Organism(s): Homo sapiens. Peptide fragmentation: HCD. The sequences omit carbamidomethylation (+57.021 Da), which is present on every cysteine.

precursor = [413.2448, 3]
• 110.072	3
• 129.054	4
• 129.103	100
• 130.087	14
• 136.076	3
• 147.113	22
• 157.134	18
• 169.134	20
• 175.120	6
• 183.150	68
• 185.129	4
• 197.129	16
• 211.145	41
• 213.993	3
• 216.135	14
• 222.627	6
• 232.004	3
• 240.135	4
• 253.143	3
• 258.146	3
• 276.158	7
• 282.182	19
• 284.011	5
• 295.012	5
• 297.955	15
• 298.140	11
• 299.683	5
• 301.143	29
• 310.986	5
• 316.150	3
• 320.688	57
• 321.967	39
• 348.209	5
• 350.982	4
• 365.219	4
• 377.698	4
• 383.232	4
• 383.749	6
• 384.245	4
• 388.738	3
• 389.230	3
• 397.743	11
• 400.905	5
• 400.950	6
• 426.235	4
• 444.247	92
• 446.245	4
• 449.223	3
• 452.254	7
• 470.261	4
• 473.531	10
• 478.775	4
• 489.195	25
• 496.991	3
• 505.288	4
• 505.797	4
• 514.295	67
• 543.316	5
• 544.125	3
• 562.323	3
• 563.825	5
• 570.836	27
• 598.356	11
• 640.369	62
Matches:
1. PLATSKPVPAEK 99%
Mods: none | Cleavages seen: 10 of 11 | Species: Homo sapiens | Neutral mass: 1236.713 Da
Fragment annotation: 129.103 (y1-H2O) | 444.247 (y4) | 183.150 (a2) | 514.295 (y10++) | 640.369 (y6) | 320.688 (y6++) | 211.145 (b2) | 570.836 (y11++) | 147.113 (y1) | 169.134 (int. PV-CO) | 282.182 (b3) | 157.134 (int. LA-CO) | 197.129 (int. PV) | 130.087 (y1-NH3) | 216.135 (int. SK) | 598.356 (b6) | 397.743 (b8++) | 298.140 (int. PAE) | 452.254 (b5-H2O) | 276.158 (y2) | 222.627 (y4++) | 348.209 (b7++) | 299.683 (b6++) | 543.316 (y5) | 365.219 (b4-H2O) | 426.235 (y4-H2O) | 185.129 (int. LA) | 383.232 (b4) | 478.775 (y9++) | 470.261 (b5) | 505.288 (y10-H2O++) | 562.323 (y11-NH3++) | 388.738 (b8-H2O++) | 258.146 (y2-H2O) | 389.230 (b8-NH3++)